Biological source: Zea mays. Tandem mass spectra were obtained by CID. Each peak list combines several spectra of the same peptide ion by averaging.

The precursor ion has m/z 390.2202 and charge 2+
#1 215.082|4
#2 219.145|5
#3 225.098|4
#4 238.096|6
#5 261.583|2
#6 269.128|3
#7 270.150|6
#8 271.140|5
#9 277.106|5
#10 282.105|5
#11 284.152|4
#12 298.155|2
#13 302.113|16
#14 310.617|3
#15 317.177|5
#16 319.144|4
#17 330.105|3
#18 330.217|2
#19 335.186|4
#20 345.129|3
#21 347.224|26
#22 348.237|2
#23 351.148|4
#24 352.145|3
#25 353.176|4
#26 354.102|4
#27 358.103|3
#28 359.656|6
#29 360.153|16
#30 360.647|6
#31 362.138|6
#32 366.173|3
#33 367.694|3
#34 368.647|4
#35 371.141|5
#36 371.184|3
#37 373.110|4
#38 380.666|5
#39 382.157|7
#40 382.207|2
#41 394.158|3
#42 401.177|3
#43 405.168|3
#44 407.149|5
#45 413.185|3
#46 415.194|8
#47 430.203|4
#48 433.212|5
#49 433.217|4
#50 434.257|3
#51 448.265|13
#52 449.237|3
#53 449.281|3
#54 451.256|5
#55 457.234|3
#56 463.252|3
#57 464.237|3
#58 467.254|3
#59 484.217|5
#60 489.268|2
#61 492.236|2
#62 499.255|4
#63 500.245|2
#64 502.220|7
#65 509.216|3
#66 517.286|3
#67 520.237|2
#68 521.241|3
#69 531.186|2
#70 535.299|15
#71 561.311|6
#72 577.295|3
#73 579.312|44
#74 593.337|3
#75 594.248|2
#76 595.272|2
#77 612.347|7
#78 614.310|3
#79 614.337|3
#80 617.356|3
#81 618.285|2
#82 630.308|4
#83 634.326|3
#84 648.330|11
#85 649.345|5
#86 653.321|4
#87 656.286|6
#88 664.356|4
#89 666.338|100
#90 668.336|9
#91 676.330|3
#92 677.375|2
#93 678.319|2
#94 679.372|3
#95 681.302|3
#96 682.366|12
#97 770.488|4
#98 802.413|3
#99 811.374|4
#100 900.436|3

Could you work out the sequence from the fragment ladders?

Taking the precursor at m/z 390.2202 with its charge of 2+, we get a neutral mass of 778.426 Da.

y series, C-terminal end first, starting from the mass of water plus a proton (19.018):
y ion 347.224: +328.206 = a gap of unknown composition
y ion 448.265: +101.041 = T
y ion 579.312: +131.047 = M
y ion 666.338: +87.026 = S
MH+ exceeds the last y ion by 113.10, corresponding to L/I

We read the b series from the N-terminus, starting from a proton (1.007):
b ion 433.212: +432.205 = a gap of unknown composition
b ion 520.237: +87.025 = S
(MH+ - H2O) less the final b ion: 241.19 = a gap that fits K + L/I (order open)

So far the sequence reads LSMTS(241.19 Da), with masses in place of the unread parts. L is written for L/I.

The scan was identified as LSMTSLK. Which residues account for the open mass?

241.19 Da is LK, whose residues add up to 241.179.
Peptide mass: 778.426 Da (calculated).

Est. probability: 98%
Annotated peaks: 347.224 [y3]; 448.265 [y4]; 579.312 [y5]; 666.338 [y6]; 433.212 [b4]; 520.237 [b5]; 561.311 [y5-H2O]; 648.330 [y6-H2O]; 415.194 [b4-H2O]; 502.220 [b5-H2O]; 492.236 [a5]; 407.149 [internal SMTS]